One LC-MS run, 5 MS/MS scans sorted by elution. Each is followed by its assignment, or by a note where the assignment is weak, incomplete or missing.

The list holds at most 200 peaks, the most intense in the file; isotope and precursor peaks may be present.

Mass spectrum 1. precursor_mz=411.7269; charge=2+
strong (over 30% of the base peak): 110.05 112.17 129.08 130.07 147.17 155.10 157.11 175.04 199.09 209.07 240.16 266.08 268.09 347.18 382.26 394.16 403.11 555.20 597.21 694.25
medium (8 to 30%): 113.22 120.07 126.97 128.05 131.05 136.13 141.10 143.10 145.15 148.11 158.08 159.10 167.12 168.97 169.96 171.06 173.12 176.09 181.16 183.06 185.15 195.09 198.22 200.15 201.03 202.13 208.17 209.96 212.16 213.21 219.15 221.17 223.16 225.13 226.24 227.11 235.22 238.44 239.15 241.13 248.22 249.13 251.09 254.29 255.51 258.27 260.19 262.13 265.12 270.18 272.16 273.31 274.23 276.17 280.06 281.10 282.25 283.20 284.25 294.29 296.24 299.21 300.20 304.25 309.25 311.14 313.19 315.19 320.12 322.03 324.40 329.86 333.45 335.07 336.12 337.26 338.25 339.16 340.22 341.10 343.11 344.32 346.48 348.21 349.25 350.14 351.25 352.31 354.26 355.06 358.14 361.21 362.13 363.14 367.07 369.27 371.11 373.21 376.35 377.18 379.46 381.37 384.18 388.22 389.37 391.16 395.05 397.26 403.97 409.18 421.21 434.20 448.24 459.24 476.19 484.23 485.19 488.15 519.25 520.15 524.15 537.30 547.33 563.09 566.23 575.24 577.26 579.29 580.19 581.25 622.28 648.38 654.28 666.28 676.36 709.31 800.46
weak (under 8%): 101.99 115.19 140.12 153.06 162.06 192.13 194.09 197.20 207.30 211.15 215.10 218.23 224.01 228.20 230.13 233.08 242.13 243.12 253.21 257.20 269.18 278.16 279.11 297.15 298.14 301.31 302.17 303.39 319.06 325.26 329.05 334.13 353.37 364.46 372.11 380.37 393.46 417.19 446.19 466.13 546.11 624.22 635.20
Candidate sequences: unassigned

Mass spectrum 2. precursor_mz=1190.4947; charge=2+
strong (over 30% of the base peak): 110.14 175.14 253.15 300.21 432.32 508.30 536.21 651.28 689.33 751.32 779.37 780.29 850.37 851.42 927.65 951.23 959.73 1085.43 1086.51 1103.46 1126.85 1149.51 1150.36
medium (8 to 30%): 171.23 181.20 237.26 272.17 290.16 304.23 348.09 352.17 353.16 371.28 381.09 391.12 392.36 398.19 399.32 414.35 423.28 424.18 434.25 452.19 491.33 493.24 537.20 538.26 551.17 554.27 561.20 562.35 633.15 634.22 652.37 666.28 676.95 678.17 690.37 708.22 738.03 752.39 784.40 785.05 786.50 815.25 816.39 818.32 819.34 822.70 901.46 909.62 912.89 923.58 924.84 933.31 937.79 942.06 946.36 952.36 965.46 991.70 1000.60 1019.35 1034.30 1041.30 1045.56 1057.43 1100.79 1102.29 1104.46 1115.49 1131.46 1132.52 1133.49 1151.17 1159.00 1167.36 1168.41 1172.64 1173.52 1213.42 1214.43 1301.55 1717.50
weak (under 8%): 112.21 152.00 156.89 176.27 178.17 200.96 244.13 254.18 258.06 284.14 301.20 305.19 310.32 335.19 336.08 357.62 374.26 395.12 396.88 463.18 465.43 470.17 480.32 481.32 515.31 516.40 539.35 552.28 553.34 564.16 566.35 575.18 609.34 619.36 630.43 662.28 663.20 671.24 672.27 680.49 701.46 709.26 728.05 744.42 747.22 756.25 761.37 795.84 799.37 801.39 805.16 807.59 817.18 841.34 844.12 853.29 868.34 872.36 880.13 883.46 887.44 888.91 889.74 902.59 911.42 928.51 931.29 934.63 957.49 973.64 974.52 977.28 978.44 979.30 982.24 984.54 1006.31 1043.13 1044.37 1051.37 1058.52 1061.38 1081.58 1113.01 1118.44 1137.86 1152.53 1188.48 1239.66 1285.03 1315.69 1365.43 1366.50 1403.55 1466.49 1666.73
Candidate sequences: {"IGEVHDGAATM(ox)DW(diox)MEQEQER": "low, 55%", "IGEVHDGAATM(ox)DWM(diox)EQEQER": "very low, 35%"}
The site of the modification is ambiguous.
What each peak is (first sequence): 1149.51 [y8-H2O]; 651.28 [b6]; 536.21 [b5]; 300.21 [b3]; 779.37 [b8]; 1150.36 [y8-H2O M+1]; 175.14 [y1]; 850.37 [b9]; 110.14 [H immonium]; 689.33 [y5]; 508.30 [a5]; 1103.46 [b19^2]; 780.29 [b8 M+1]; 432.32 [y3]; 652.37 [b6 M+1]; 537.20 [b5 M+1]; 1213.42 [b12]; 371.28 [a4]; 818.32 [y6]; 304.23 [y2]; 708.22 [b7]; 1167.36 [y8]; 272.17 [a3]; 1214.43 [b12 M+1]; 561.20 [y4]; 171.23 [b2]; 819.34 [y6 M+1]; 399.32 [b4]; 1168.41 [y8 M+1]; 709.26 [b7 M+1]; 761.37 [b8-H2O]; 1403.55 [a13]; 672.27 [y5-NH3]

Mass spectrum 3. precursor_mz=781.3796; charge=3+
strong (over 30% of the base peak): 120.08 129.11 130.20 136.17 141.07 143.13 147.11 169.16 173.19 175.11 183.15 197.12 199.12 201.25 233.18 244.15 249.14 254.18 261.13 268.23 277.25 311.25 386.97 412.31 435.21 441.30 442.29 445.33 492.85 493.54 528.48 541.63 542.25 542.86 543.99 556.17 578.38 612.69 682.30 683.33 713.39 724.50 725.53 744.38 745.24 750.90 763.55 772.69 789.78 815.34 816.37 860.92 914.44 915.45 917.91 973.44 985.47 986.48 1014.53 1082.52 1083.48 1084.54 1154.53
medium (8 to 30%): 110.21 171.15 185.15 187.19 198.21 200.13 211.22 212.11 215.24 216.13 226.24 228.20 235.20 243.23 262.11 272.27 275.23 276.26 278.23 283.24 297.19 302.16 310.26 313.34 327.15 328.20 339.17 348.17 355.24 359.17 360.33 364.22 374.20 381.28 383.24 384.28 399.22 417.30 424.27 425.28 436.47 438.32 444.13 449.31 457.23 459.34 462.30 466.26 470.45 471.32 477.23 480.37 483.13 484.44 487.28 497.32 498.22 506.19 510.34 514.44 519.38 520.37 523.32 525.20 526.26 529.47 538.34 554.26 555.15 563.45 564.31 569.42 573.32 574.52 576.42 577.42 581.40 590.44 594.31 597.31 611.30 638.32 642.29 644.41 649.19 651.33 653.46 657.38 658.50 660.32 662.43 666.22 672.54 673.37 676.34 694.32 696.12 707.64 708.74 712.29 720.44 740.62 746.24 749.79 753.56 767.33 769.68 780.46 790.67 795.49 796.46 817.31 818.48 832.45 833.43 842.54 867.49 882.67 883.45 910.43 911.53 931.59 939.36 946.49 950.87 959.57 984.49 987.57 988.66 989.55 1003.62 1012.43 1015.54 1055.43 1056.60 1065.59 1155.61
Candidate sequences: no confident match

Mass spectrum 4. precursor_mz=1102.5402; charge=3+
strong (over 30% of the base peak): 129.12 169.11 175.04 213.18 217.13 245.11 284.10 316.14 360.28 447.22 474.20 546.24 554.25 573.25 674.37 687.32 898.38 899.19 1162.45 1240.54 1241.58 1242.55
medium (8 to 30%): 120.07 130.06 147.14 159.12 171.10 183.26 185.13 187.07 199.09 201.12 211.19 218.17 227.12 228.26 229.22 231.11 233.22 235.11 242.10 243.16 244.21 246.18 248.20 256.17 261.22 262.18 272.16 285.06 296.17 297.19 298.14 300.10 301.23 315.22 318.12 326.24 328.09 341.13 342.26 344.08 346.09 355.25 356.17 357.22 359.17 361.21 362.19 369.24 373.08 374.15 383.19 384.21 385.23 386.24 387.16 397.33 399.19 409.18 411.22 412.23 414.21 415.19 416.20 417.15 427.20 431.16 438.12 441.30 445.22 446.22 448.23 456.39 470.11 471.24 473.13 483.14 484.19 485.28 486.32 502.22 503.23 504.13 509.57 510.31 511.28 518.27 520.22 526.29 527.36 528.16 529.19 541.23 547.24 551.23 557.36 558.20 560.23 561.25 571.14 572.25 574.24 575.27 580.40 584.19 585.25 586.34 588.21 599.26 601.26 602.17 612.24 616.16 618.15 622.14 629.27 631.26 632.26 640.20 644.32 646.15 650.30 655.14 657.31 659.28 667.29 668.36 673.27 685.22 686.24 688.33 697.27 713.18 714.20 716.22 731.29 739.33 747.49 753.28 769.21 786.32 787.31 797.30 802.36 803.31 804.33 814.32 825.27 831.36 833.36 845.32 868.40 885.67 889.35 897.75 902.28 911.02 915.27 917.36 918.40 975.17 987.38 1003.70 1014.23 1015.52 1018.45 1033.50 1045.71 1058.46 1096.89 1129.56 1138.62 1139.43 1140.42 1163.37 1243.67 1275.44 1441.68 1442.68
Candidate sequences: {"LMAEN(deam)GNWLVEVKPWYVIGSTDDNPDITK": "high, 90%", "LMAENGN(deam)WLVEVKPWYVIGSTDDNPDITK": "very low, 5%"}
The site of the modification is ambiguous.
Modified residues: deamidation on N5
What each peak is (first sequence): 245.11 [b2]; 217.13 [a2]; 129.12 [y1-H2O]; 573.25 [y5]; 687.32 [y6]; 1162.45 [y11]; 1240.54 [b11-H2O]; 316.14 [b3]; 574.24 [y5 M+1]; 248.20 [y2]; 361.21 [y3]; 445.22 [b4]; 159.12 [W immonium]; 688.33 [y6 M+1]; 1163.37 [y11 M+1]; 731.29 [b7]; 714.20 [b7-NH3]; 1138.62 [y20^2]; 917.36 [y8 or b8]; 599.26 [b6-H2O]; 1129.56 [b10 or y20-H2O^2]; 560.23 [b5]; 147.14 [y1]; 231.11 [y2-NH3]; 911.02 [y16^2]; 802.36 [y7]; 227.12 [b2-H2O]; 427.20 [b4-H2O]; 1018.45 [y9]; 975.17 [y17^2]

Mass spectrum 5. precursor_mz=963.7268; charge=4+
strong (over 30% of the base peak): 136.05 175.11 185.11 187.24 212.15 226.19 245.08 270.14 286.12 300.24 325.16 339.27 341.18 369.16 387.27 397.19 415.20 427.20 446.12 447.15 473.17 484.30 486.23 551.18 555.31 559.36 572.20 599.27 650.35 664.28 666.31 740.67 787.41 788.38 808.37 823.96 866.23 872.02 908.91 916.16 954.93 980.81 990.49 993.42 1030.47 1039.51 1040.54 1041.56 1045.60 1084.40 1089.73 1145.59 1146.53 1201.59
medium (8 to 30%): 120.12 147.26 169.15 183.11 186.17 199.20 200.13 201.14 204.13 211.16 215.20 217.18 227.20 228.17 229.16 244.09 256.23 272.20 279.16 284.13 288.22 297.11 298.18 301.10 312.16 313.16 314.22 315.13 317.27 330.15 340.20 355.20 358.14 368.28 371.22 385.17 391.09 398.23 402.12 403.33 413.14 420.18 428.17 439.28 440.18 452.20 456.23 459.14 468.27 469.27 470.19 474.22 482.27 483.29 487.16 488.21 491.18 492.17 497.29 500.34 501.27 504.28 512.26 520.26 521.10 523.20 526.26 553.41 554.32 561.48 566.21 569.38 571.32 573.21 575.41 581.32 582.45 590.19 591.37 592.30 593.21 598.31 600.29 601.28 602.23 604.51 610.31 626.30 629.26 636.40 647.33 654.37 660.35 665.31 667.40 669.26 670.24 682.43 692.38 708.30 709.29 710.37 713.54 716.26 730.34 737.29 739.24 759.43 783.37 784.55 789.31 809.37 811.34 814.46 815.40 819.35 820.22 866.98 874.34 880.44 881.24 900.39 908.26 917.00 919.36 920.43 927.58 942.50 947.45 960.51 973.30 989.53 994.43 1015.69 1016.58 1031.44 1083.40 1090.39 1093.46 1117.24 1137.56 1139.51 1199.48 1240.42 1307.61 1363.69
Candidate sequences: {"GM(ox)NTAVGDEGGYAPNLGSNAEALAVIAEAVK(cam)AAGYELGK": "low, 40%", "something else": "low, 60%"}
What each peak is: 872.02 [y26^3]; 136.05 [Y immonium]; 980.81 [y19^2]; 808.37 [y8]; 666.31 [y6]; 993.42 [y9]; 446.12 [y4]; 1201.59 [y24^2]; 204.13 [y2]; 317.27 [y3]; 737.29 [y7]; 590.19 [b6]; 420.18 [b4]; 147.26 [y1]; 491.18 [b5]; 994.43 [y9 M+1]; 1363.69 [y13]; 809.37 [y8 M+1]; 647.33 [b7]

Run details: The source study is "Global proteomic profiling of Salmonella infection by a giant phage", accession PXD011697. Species: Salmonella phage SPN3US. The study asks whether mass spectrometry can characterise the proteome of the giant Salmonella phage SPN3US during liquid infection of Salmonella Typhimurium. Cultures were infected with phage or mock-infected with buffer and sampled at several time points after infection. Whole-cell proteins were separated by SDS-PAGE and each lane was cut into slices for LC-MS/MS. Experimental condition: material: cells; medium: M9CA medium with glucose. The digestion used trypsin. MS instrument: Orbitrap Fusion Lumos. Fragments were measured at unit resolution, so match them within 0.5 m/z.